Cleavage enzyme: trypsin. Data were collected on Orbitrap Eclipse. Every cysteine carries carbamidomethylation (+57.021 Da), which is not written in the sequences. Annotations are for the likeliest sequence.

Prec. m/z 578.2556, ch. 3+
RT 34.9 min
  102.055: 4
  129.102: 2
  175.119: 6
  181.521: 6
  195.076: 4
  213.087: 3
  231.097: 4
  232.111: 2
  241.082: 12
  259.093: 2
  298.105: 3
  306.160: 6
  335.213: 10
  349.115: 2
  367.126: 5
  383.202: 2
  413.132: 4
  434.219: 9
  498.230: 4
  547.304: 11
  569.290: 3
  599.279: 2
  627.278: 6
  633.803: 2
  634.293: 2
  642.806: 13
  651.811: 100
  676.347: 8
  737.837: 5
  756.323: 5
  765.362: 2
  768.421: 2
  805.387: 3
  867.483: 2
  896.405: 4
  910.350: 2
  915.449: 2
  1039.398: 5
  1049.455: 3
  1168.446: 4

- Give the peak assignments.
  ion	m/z
y1 +R	175.119
y2 +M	306.160
y3 +Q	434.219
y4 +L	547.304
y5 +E	676.347
y6 +E	805.387
y8 +DE	1049.455
y10^2 +PR	651.811
y12^2 +GD	737.837
b2 +EE	259.093
y10-18^2	642.806
b2-18	241.082
b3-18	298.105
b4-18	413.132
b8-18	910.350
b9-18	1039.398
b10-18	1168.446
a1	102.055
a2	231.097
internal DP	213.087
internal PRDE	498.230
internal PRDEE	627.278

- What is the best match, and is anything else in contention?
  * EEGDPRDEEELQMR | 0.99

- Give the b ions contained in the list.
  b2.

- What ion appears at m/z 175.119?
  The annotation at m/z 175.119 is y1, which stands for the last residue (R), charge 1+.

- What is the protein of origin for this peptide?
  Uncharacterized protein (TGME49_217680, S8EUV4), residues 994 to 1007.